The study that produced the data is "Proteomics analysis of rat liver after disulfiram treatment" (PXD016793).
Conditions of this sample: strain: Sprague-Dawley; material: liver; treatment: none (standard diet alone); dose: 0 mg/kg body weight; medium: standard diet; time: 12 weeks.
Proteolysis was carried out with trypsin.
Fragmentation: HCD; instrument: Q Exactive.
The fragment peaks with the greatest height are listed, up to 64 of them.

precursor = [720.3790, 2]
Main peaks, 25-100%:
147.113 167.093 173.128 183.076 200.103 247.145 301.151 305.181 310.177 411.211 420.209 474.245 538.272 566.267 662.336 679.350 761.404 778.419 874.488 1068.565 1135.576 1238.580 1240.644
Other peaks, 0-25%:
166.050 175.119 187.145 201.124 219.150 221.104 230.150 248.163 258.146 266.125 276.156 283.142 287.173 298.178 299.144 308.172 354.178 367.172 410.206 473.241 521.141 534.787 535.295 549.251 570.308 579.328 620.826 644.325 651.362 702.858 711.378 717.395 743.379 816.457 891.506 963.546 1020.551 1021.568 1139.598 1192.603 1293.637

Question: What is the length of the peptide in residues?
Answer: Number of residues: 13.

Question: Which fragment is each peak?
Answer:
* 147.113 = y1+ +K
* 248.163 = y2+ +T
* 305.181 = y3+ +G
* 420.209 = y4+ +D
* 549.251 = y5+ +E
* 662.336 = y6+ +L
* 761.404 = y7+ +V
* 874.488 = y8+ +I
* 1068.565 = y9+ +H[+57.0215]
* 534.787 = y9++
* 1139.598 = y10+ +A
* 570.308 = y10++
* 1240.644 = y11+ +T
* 620.826 = y11++
* 200.103 = b2+ +AQ
* 301.151 = b3+ +T
* 566.267 = b5+ +AH[+57.0215]
* 679.350 = b6+ +I
* 778.419 = b7+ +V
* 891.506 = b8+ +L
* 1020.551 = b9+ +E
* 1135.576 = b10+ +D
* 1192.603 = b11+ +G
* 1293.637 = b12+ +T
* 230.150 = y2-H2O+
* 287.173 = y3-H2O+
* 644.325 = y6-H2O+
* 183.076 = b2-NH3+
* 283.142 = b3-H2O+
* 354.178 = b4-H2O+
* 538.272 = a5+
* 651.362 = a6+
* 711.378 = precursor-H2O++
* 266.125 = int(AH[+57.0215])
* 308.172 = int(H[+57.0215]I)
* 367.172 = int(TAH[+57.0215])

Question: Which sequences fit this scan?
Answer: AQTAH[+57.0215]IVLEDGTK - 90%

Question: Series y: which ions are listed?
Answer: y1, y2, y3, y4, y5, y6, y7, y8, y9, y10 and y11.

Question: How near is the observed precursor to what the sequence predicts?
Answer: Calculated m/z: 720.3781; error: +1.3 ppm.

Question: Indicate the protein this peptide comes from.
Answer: Carbamoyl-phosphate synthase [ammonia], mitochondrial (Cps1, P07756), residues 43 to 55.